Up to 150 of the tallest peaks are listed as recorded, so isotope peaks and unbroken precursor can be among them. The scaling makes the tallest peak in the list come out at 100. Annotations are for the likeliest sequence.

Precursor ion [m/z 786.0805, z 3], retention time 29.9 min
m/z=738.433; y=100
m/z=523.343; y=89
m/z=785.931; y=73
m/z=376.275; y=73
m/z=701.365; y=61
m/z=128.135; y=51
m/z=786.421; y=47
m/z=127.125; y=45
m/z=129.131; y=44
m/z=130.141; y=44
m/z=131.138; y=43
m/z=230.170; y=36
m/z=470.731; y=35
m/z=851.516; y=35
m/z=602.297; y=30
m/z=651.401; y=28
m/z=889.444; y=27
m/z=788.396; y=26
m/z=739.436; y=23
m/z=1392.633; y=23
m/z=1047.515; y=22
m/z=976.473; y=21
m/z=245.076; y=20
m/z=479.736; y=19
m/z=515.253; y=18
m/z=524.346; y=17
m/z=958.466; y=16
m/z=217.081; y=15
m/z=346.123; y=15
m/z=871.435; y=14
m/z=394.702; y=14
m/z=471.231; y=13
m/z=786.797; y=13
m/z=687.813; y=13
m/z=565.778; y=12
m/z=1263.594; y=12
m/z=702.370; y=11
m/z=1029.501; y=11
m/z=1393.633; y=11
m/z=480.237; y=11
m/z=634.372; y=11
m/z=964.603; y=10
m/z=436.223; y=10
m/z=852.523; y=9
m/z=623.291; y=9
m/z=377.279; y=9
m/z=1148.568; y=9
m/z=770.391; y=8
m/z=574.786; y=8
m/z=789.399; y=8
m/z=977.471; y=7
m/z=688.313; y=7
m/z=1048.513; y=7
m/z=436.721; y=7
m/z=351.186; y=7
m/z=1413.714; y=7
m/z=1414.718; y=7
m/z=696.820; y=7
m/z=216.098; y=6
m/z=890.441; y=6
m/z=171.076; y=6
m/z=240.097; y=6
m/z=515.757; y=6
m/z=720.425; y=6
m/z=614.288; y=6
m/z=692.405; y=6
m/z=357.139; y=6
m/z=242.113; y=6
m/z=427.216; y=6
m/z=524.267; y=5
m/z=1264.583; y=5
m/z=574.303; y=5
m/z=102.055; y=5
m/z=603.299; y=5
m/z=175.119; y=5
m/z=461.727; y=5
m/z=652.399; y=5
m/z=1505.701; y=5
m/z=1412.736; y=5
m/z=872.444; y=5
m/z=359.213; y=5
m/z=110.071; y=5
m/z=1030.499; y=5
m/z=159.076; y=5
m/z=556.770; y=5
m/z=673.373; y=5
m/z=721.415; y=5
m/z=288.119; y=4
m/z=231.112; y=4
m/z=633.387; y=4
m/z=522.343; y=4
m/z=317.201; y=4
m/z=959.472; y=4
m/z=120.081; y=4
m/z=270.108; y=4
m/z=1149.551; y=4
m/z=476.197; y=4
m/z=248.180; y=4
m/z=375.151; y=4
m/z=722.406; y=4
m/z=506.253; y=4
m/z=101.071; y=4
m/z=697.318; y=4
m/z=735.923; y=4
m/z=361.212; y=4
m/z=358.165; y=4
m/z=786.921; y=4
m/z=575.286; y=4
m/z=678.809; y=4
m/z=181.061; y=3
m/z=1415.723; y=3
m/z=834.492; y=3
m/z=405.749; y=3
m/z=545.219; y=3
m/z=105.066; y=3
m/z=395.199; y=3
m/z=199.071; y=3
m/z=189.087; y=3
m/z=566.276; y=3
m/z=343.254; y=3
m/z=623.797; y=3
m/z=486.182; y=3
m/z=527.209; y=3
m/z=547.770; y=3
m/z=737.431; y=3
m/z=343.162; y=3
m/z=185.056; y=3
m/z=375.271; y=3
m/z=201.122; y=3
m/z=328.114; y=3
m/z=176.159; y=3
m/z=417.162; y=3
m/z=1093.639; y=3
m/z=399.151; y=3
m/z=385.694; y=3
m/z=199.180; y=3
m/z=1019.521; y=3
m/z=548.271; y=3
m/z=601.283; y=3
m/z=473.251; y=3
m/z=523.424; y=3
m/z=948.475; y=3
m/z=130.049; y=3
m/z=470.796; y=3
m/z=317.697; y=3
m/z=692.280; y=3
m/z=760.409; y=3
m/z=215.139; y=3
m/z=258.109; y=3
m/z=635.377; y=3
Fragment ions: Q immonium = 101.071 | E immonium = 102.055 | F immonium = 120.081 | reporter = 127.125 | reporter = 128.135 | reporter = 129.131 | reporter = 130.141 | reporter = 131.138 | int(SA) = 159.076 | int(ST-18) = 171.076 | int(ST) = 189.087 | int(TD-18) = 199.071 | int(LS) = 201.122 | int(SQ) = 216.098 | int(TD) = 217.081 | intact tag = 230.170 | int(DE) = 245.076 | int(ATD-18) = 270.108 | int(ATD) = 288.119 | int(TDE-18) = 328.114 | int(NEV) = 343.162 | int(TDE) = 346.123 | b1 = 359.213 | int(SATD) = 375.151 | y1 = 376.275 | y1 13C = 377.279 | int(ATDE) = 417.162 | b2 = 473.251 | y2 = 523.343 | y2 13C = 524.346 | a3 = 574.303 | b3 = 602.297 | b3 13C = 603.299 | y3-18 = 633.387 | y3-17 = 634.372 | y3-17 13C = 635.377 | y3 = 651.401 | y3 13C = 652.399 | a4 = 673.373 | b4 = 701.365 | b4 13C = 702.370 | y4-18 = 720.425 | y4 = 738.433 | y4 13C = 739.436 | b5-18 = 770.391 | b5 = 788.396 | b5 13C = 789.399 | y5-17 = 834.492 | y5 = 851.516 | y5 13C = 852.523 | b6-18 = 871.435 | b6-18 13C = 872.444 | b6 = 889.444 | b6 13C = 890.441 | a7 = 948.475 | b7-18 = 958.466 | b7-18 13C = 959.472 | y6 = 964.603 | b7 = 976.473 | b7 13C = 977.471 | a8 = 1019.521 | b8-18 = 1029.501 | b8-18 13C = 1030.499 | b8 = 1047.515 | b8 13C = 1048.513 | y7 = 1093.639 | b9 = 1148.568 | b10 = 1263.594 | b11 = 1392.633 | b11 13C = 1393.633 | b12 = 1505.701
Call: (tmt)-ENEVSTSATDELLSQFK(tmt)
Certainty: 99%
Modified residues: a TMT 6/10/11-plex tag on the N-terminus and a TMT 6/10/11-plex tag on K17 | Molecular formula: C96[13C]8H168N22[15N]2O37 | Precursor mass error: -0.6 ppm | Intensity explained: 68% | Bond coverage: 16 of 16 | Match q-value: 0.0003 | Protein match: Chromodomain helicase DNA binding protein 2 (CHD2, A0A8V0Z847) | Location: 1009-1025 | Species: Gallus gallus | Neutral mass: 2355.220 Da | Stretches of unproven order: none

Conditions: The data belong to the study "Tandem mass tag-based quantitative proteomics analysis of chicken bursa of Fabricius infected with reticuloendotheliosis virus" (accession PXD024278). Source species: Gallus gallus. The study examines how reticuloendotheliosis virus infection changes the proteome of the chicken bursa of Fabricius over time. Uninfected control chickens were compared with chickens 7, 14, 21 and 28 days after intraperitoneal infection, three chickens per group, using TMT labelling with all groups pooled in each multiplexed set. Conditions of this sample: strain: specific-pathogen-free chicken; material: bursa of Fabricius; fraction: 8. Proteins were subjected to digestion with trypsin. Precursors were fragmented using HCD; instrument: Q Exactive Plus.